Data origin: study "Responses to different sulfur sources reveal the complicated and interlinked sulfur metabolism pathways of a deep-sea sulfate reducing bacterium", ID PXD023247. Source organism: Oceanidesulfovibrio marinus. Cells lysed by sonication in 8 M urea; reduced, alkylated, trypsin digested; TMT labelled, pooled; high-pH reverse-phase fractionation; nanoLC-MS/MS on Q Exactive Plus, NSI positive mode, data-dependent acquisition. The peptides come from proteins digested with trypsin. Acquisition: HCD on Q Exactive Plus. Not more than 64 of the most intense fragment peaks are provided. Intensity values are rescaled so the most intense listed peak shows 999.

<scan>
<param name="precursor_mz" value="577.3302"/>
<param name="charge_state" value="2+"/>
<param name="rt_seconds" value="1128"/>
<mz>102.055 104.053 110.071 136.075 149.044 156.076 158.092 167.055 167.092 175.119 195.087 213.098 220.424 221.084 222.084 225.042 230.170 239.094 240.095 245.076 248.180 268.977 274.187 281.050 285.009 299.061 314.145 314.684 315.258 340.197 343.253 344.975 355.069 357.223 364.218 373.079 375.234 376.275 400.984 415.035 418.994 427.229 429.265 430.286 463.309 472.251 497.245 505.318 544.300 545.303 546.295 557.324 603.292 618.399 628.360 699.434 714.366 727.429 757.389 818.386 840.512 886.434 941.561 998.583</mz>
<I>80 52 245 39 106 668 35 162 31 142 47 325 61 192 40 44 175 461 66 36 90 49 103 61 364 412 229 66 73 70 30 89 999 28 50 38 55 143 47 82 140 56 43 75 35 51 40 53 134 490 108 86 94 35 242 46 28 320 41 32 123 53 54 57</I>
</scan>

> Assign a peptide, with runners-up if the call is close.
#1 (+229.16)-AGAQAVITGH, probability 99%

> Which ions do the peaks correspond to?
m/z 110.071: imm. H
m/z 156.076: y1
m/z 195.087: y2-H2O
m/z 213.098: y2
m/z 230.170: cleaved tag
m/z 314.145: y3
m/z 427.229: y4
m/z 429.265: b3
m/z 557.324: b4
m/z 628.360: b5
m/z 699.434: a6
m/z 727.429: b6
m/z 840.512: b7
m/z 941.561: b8
m/z 998.583: b9

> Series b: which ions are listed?
b3, b4, b5, b6, b7, b8 and b9.

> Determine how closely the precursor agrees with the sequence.
Since the calculated m/z is 577.3300, the error works out to +0.4 ppm.

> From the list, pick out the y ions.
y1, y2, y3 and y4.

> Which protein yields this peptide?
Dinitrogenase iron-molybdenum cofactor biosynthesis protein (DQK91_17270, A0A6P1ZC03), residues 62 to 71.